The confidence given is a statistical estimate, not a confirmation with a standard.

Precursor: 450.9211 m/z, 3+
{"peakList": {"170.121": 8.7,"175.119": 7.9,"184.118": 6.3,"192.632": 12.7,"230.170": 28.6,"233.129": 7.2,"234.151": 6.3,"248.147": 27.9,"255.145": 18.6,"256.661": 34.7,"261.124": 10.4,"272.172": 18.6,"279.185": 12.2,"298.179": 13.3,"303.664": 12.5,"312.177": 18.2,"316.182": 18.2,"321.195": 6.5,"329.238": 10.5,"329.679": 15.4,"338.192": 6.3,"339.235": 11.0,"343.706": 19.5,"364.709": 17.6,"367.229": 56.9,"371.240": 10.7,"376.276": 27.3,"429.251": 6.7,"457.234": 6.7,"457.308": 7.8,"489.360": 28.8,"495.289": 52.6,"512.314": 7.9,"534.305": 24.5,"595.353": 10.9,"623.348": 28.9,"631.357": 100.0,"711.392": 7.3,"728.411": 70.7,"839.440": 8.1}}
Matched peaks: 175.119: y1 +R, 272.172: y2 +P, 371.240: y3 +V, 534.305: y4 +Y, 631.357: y5 +P, 316.182: y5^2, 728.411: y6 +P, 364.709: y6^2, 367.229: b1 +(+229.16)-H, 184.118: b1^2, 495.289: b2 +Q, 248.147: b2^2, 623.348: b3 +Q, 312.177: b3^2, 255.145: y2-17, 839.440: y7-17, 303.664: b3-17^2, 339.235: a1, 595.353: a3, 233.129: PY-28 internal, 261.124: PY internal, 230.170: intact tag
Proposed peptide: (+229.16)-HQQPPYVPR (secure, 99%)
Modified residues: a TMT 6/10/11-plex tag on the N-terminus
Formula: C59[13C]4H96N17[15N]O15
Bonds covered: 8 of 8
Observed mass: 1349.741 Da
Order not shown by the fragments: none

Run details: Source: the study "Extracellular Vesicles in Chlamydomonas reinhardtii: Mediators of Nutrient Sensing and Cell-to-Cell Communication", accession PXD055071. The sample analysed here came from Chlamydomonas reinhardtii. The study examines extracellular vesicles released by the green microalga Chlamydomonas reinhardtii at different growth stages and under nitrogen depletion. EV proteomes were compared across logarithmic growth, nitrogen depletion and plateau (stationary) stage cultures, each in triplicate. Conditions of this sample: material: extracellular vesicles from culture medium. Protein digestion was performed with trypsin. Mass spectrometer: Orbitrap Fusion. Fragmentation method: HCD.